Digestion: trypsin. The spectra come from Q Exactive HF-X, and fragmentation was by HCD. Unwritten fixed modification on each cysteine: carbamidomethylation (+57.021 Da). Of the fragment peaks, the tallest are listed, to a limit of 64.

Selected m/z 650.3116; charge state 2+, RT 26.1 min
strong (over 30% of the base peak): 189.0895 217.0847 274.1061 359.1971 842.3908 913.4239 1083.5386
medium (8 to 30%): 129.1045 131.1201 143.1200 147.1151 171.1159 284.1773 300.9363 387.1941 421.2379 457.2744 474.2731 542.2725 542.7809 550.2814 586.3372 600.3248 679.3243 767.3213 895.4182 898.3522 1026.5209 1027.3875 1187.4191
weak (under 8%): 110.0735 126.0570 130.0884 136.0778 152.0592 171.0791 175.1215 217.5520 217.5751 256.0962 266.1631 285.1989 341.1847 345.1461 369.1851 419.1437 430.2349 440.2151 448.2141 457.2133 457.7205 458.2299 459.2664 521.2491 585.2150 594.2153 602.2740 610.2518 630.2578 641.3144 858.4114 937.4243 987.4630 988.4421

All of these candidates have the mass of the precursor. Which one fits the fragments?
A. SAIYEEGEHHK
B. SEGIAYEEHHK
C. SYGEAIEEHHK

SEGIAYEEHHK, labeled B.

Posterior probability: 0.99
Peak annotations:
274.1061: b3
913.4239: y7
842.3908: y6
217.0847: b2
359.1971: a4
189.0895: a2
1083.5386: y9
143.1200: internal-GI-CO
542.2725: y9++
284.1773: y2
679.3243: y5
387.1941: b4
129.1045: y1-H2O
171.1159: internal-GI
421.2379: y3
147.1151: y1
550.2814: y4
895.4182: y7-H2O
1026.5209: y8
430.2349: a5
457.2133: y7++
641.3144: p-H2O++
266.1631: y2-H2O
256.0962: b3-H2O
130.0884: y1-NH3
136.0778: immonium Y
448.2141: y7-H2O++
458.2299: b5
440.2151: b5-H2O
369.1851: b4-H2O
110.0735: immonium H